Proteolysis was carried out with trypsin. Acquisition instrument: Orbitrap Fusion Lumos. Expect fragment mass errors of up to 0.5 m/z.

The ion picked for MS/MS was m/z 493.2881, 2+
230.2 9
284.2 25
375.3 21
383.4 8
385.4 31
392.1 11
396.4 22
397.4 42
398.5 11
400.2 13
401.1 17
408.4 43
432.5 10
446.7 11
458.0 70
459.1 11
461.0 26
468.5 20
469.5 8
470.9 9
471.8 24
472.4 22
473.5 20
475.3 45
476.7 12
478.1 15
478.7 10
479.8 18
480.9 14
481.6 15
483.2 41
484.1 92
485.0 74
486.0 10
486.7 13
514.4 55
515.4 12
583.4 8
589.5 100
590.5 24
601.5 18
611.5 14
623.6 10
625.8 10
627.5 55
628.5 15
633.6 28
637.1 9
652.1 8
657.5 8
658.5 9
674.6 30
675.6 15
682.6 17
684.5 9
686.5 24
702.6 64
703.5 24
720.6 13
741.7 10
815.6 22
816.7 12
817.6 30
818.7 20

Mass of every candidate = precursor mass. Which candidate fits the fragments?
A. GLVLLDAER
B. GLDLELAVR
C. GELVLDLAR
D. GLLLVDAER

Answer: D
The b and y ions that match come to 6 for A, 3 for B, 3 for C and 9 for D.

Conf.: highly likely
Annotated peaks: {"y5": 589.5, "prec-H2O++": 484.1, "y6": 702.6, "y7++": 408.4, "b4": 397.4, "b3": 284.2, "y5 isotope": 590.5, "y6 isotope": 703.5, "y7": 815.6, "y3": 375.3, "b6": 611.5, "y7 isotope": 816.7, "b4 isotope": 398.5, "y6-H2O": 684.5, "a6": 583.4}